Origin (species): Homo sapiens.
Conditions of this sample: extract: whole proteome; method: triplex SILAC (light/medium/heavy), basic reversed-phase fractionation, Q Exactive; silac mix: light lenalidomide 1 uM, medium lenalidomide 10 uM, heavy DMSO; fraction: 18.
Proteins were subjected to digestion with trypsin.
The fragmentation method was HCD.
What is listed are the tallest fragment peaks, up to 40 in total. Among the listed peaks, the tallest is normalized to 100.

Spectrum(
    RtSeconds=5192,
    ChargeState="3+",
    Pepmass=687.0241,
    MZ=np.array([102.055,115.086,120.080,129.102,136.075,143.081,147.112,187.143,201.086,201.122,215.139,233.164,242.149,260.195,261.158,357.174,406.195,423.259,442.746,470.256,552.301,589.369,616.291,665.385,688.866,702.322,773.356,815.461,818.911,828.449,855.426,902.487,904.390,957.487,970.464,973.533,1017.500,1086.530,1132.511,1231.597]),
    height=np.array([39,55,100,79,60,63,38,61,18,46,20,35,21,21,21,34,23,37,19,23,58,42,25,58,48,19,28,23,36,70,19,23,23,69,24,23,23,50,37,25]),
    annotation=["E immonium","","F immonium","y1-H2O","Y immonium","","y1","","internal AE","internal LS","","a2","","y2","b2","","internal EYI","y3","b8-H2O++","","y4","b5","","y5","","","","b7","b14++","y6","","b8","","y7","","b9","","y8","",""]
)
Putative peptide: FLKLSPESAEEYIEYLK
Probability: 99%
Mods: none
Error: -2.7 ppm
Intensity explained: 64%
Observed mass: 2058.050 Da
Order not fixed by the main ion series: F1-L2, K3-S5, P6-E7